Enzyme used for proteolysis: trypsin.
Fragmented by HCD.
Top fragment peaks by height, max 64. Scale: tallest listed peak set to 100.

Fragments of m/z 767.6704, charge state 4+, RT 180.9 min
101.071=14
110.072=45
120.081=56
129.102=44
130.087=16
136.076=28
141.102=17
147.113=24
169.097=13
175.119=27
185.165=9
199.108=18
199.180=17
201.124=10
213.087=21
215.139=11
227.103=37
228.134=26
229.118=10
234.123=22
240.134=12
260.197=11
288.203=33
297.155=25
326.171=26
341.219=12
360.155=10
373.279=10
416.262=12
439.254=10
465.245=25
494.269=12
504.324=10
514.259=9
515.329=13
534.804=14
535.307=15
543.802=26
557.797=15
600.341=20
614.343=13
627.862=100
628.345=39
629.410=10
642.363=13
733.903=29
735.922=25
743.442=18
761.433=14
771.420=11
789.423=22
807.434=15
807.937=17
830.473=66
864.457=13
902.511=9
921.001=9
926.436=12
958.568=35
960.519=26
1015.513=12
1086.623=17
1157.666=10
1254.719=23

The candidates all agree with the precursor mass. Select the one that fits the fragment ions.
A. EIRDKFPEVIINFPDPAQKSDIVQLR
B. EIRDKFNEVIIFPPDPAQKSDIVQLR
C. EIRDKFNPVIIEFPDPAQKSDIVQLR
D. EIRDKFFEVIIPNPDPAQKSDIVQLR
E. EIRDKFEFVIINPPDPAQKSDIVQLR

A, sequence EIRDKFPEVIINFPDPAQKSDIVQLR. Number of matched b and y ions: 21 for A, 15 for B, 16 for C, 15 for D and 15 for E.

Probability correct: 99%
Annotated peaks: y11(2+) = 627.862, y7 = 830.473, imm(F) = 120.081, int(PE) = 227.103, y8 = 958.568, y2 = 288.203, y13(2+) = 733.903, y1 = 175.119, int(IN) = 228.134, int(PEV) = 326.171, int(PAQ) = 297.155, y11 = 1254.719, b6 = 789.423, int(PD) = 213.087, y6 = 743.442, int(PE-CO) = 199.108, y9 = 1086.623, y14(2+) iso1 = 807.937, int(PA-CO) = 141.102, y14(2+) = 807.434, y9-NH3(2+) = 535.307, b9(2+) = 557.797, imm(Q) = 101.071, a6 = 761.433, y9-H2O(2+) = 534.804, y15(2+) = 864.457, b5 = 642.363, int(PA) = 169.097, y4 = 515.329, b10(2+) = 614.343, b8 = 1015.513, int(IIN) = 341.219, y3 = 416.262, b6-H2O = 771.420, a2 = 215.139, int(EV) = 229.118, int(EV-CO) = 201.124, y10 = 1157.666, int(PEVI) = 439.254, int(FPD) = 360.155, y16(2+) = 921.001, b4 = 514.259